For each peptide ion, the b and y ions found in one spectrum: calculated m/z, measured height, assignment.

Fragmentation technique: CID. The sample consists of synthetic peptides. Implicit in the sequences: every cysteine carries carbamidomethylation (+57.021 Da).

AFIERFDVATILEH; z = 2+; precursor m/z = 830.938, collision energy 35
'285.119','0.09' (y2)
'398.203','0.22' (y3)
'461.239','0.01' (b4)
'489.756','0.02' (b8++)
'511.287','0.11' (y4)
'525.274','0.02' (b9++)
'575.798','0.08' (b10++)
'600.822','0.13' (y10++)
'612.335','0.13' (y5)
'617.341','0.04' (b5)
'632.340','0.02' (b11++)
'665.344','0.05' (y11++)
'683.372','0.15' (y6)
'688.882','0.03' (b12++)
'721.886','0.07' (y12++)
'753.404','0.05' (b13++)
'764.409','0.07' (b6)
'782.441','0.25' (y7)
'795.420','0.03' (y13++)
'879.436','0.39' (b7)
'897.468','0.04' (y8)
'978.504','0.24' (b8)
'1044.536','0.04' (y9)
'1049.542','0.28' (b9)
'1150.589','0.24' (b10)
'1200.637','0.03' (y10)
'1263.673','0.50' (b11)
'1376.757','0.52' (b12)
'1505.800','1.00' (b13)

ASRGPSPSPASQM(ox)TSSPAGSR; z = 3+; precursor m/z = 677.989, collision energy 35
'244.135','0.04' (y5++)
'262.151','0.02' (y2)
'315.178','0.06' (b3)
'319.172','0.09' (y3)
'327.172','0.02' (b7++)
'370.688','0.02' (b8++)
'372.199','0.02' (b4)
'390.210','0.04' (y4)
'419.214','0.06' (b9++)
'455.208','0.23' (y9++)
'469.252','0.04' (b5)
'487.262','0.70' (y5)
'498.249','0.12' (b11++)
'519.238','0.09' (y10++)
'556.284','0.30' (b6)
'562.278','0.45' (b12++)
'574.294','0.50' (y6)
'598.272','0.02' (y12++)
'635.796','0.80' (b13++)
'646.799','1.00' (y13++)
'653.337','0.03' (b7)
'661.326','0.61' (y7)
'686.320','0.09' (b14++)
'690.315','0.01' (y14++)
'729.836','0.47' (b15++)
'738.841','0.44' (y15++)
'740.369','0.76' (b8)
'762.374','0.76' (y8)
'773.352','0.48' (b16++)
'782.357','0.02' (y16++)
'821.878','0.04' (b17++)
'830.883','0.02' (y17++)
'837.421','0.02' (b9)
'857.397','0.11' (b18++)
'859.394','0.12' (y18++)
'885.907','0.02' (b19++)
'908.458','0.39' (b10)
'909.409','0.58' (y9)
'929.423','0.08' (b20++)
'937.445','0.03' (y19++)
'995.490','0.16' (b11)
'1037.468','0.08' (y10)
'1123.549','0.10' (b12)
'1124.500','0.15' (y11)
'1195.537','0.02' (y12)
'1270.584','0.01' (b13)
'1292.590','0.01' (y13)

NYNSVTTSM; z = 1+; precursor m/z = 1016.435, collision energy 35
'338.138','0.03' (y3)
'392.156','0.21' (b3)
'439.186','0.11' (y4)
'479.188','0.21' (b4)
'538.254','0.15' (y5)
'578.257','0.94' (b5)
'625.286','0.17' (y6)
'679.305','0.60' (b6)
'739.329','0.21' (y7)
'780.352','1.00' (b7)
'867.384','0.94' (b8)
'902.392','0.07' (y8)